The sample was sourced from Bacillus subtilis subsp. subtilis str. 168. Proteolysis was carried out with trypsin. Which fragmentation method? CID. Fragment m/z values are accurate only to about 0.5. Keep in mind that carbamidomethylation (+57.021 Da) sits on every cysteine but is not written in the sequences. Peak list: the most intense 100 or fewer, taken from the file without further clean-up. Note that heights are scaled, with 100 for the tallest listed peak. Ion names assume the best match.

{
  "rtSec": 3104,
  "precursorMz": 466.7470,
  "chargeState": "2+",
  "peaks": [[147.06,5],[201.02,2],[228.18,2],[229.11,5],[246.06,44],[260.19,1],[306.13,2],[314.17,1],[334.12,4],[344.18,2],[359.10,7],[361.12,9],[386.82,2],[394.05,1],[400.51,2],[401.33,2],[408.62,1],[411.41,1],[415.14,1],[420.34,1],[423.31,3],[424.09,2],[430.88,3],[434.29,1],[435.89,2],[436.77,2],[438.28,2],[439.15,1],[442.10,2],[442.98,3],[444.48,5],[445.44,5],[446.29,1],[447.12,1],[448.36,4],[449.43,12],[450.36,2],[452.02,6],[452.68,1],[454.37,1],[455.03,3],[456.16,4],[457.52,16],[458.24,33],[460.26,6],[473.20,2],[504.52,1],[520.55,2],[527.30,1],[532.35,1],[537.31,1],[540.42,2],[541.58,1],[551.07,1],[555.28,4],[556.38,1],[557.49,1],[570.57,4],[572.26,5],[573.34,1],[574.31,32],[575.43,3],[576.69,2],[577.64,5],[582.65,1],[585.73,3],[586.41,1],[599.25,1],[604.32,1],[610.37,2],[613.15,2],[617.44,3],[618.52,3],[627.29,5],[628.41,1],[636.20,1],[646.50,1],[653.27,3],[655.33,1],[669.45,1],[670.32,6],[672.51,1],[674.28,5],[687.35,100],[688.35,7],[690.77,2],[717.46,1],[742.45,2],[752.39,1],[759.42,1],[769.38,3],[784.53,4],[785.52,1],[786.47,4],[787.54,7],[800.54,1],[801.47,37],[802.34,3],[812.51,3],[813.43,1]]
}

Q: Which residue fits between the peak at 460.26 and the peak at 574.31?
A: The residue mass of asparagine (N) is 114.04, which matches the gap of 114.05.

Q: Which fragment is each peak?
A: 147.06 y1, 361.12 y3, 460.26 y4, 574.31 y5, 687.35 y6, 801.47 y7, 359.10 b3, 572.26 b5, 786.47 b7, 456.16 b4-NH3, 555.28 b5-NH3, 769.38 b7-NH3, 246.06 b2 or y2, 457.52 precursor-H2O++, 573.34 b5 isotope, 575.43 y5 isotope, 688.35 y6 isotope, 802.34 y7 isotope

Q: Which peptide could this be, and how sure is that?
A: MNINVDVK
Estimated confidence: 99%
Close rivals: n/a